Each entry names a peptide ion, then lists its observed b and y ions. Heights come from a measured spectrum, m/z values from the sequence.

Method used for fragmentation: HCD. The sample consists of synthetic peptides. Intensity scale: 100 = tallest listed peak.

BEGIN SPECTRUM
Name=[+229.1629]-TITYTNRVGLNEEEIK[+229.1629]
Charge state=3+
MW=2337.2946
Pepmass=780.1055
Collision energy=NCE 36
m/z	RelativeIntensity [%]	Ion
331.218	42	b1
376.276	100	y1
444.302	25	b2
489.360	42	y2
540.306	17	b7++
545.350	25	b3
618.402	25	y3
708.413	33	b4
731.914	8	b11++
747.445	42	y4
765.428	42	y11++
796.436	17	b12++
809.461	17	b5
860.957	17	b13++
876.488	17	y5
897.483	17	y13++
923.504	8	b6
925.478	33	b14++
948.007	42	y14++
982.020	17	b15++
990.531	25	y6
1004.549	33	y15++
1160.636	25	y8
1259.704	17	y9
END SPECTRUM

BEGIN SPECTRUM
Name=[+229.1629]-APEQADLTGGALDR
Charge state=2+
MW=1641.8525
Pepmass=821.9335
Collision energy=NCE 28
m/z	RelativeIntensity [%]	Ion
175.119	46	y1
290.146	3	y2
301.207	100	b1
398.260	2	b2
403.230	2	y3
474.267	1	y4
527.303	12	b3
531.289	2	y5
588.310	6	y6
655.361	6	b4
671.833	21	y13++
689.358	6	y7
726.398	6	b5
802.442	50	y8
841.425	46	b6
917.469	6	y9
954.509	6	b7
988.506	7	y10
1055.557	5	b8
1112.578	3	b9
1116.564	8	y11
1169.600	3	b10
1240.637	4	b11
1245.607	4	y12
1342.660	62	y13
1353.721	2	b12
1468.748	18	b13
END SPECTRUM

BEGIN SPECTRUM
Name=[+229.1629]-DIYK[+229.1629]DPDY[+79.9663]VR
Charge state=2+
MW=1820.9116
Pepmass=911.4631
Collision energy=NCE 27
m/z	RelativeIntensity [%]	Ion
175.119	8	y1
274.187	1	y2
345.197	10	b1
458.281	5	b2
517.217	21	y3
547.318	1	b5++
621.345	3	b3
653.358	1	b7++
682.826	2	y8++
729.297	100	y5
739.368	27	y9++
824.407	2	b9++
844.324	6	y6
978.602	6	b4
1093.629	58	b5
1201.582	1	y7
1305.709	6	b7
1364.645	2	y8
1477.729	2	y9
END SPECTRUM

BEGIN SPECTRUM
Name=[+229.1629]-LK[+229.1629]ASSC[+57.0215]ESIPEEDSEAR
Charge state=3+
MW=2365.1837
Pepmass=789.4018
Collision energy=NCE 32
m/z	RelativeIntensity [%]	Ion
175.119	11	y1
246.156	13	y2
343.254	3	b1
350.760	3	b2++
386.278	4	b3++
429.794	8	b4++
462.231	25	y4
466.701	23	y8++
473.310	4	b5++
523.243	1	y9++
553.326	7	b6++
577.258	7	y5
617.847	37	b7++
661.363	100	b8++
700.512	1	b2
706.300	10	y6
717.905	52	b9++
766.431	2	b10++
830.953	4	b11++
835.343	7	y7
858.581	1	b4
895.474	2	b12++
932.396	90	y8
945.613	1	b5
952.987	10	b13++
996.503	1	b14++
1012.476	4	y16++
1045.480	5	y9
1061.025	5	b15++
1096.543	7	b16++
1132.512	9	y10
1234.687	2	b7
1261.554	3	y11
1321.719	9	b8
1421.585	2	y12
1434.803	8	b9
1508.617	2	y13
1595.649	2	y14
END SPECTRUM

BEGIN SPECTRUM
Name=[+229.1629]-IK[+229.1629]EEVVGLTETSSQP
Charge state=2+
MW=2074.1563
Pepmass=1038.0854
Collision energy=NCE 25
m/z	RelativeIntensity [%]	Ion
244.129	3	y2
331.161	2	y3
343.254	2	b1
418.193	1	y4
519.241	2	y5
607.381	2	b7++
663.924	5	b8++
714.447	6	b9++
778.969	12	b10++
829.492	18	b11++
873.008	15	b12++
916.524	21	b13++
919.437	1	y9
980.554	100	b14++
1018.505	1	y10
1057.666	4	b5
1156.734	7	b6
1213.756	2	b7
1326.840	4	b8
1427.887	2	b9
1556.930	2	b10
1657.978	1	b11
END SPECTRUM

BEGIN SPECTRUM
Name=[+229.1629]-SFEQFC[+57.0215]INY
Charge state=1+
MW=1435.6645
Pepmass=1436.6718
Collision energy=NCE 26
m/z	RelativeIntensity [%]	Ion
317.202	6	b1
464.271	10	b2
569.239	1	y4
593.313	33	b3
721.372	56	b4
844.366	2	y6
868.440	64	b5
1028.471	100	b6
1141.555	93	b7
1255.598	70	b8
END SPECTRUM